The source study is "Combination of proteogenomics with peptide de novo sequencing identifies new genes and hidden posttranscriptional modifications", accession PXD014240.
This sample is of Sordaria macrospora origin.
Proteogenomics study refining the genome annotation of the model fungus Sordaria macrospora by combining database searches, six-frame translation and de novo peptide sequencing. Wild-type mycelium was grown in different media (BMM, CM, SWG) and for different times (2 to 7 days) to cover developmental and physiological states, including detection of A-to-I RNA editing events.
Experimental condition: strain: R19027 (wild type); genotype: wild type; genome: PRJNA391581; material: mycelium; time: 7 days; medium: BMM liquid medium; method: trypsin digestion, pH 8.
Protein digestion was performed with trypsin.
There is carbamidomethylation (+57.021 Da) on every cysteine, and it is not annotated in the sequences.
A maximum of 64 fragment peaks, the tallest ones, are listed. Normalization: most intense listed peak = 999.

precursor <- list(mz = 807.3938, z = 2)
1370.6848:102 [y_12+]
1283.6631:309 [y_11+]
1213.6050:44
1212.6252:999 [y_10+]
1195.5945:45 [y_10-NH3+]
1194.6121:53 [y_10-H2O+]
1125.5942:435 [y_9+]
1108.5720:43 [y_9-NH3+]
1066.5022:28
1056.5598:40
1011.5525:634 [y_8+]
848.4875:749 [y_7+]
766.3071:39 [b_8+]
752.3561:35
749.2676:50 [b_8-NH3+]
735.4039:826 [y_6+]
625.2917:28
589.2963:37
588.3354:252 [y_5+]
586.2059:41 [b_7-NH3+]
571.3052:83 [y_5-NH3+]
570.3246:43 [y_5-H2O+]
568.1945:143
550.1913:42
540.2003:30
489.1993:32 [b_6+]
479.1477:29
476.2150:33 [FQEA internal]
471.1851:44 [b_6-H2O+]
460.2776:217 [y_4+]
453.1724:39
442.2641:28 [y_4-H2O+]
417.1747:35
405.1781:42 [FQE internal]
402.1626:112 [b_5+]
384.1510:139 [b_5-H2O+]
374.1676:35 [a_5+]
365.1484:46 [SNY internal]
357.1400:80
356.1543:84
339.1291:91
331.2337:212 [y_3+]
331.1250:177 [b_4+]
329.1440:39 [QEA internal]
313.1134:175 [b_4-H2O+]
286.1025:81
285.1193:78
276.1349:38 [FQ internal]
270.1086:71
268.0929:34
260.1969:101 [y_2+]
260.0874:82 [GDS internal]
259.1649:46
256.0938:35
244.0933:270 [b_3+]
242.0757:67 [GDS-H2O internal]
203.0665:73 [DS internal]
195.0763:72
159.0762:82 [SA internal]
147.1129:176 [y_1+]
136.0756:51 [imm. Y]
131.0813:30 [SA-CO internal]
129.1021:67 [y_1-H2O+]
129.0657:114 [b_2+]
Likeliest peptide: AGDSASNYLFQEALK
Est. probability: 0.99
Mods: none
Chemical formula: C71H108N18O25
Monoisotopic mass: 1612.7733 Da
Share of listed intensity explained: 86%
Protein: fumarate reductase (NADH) (SMACR_05782, A0A8S8ZKZ3)
Taxon: Sordaria macrospora
Observed mass: 1612.773 Da
Termini: one end was not made by the enzyme
Order taken from the database: A1-G2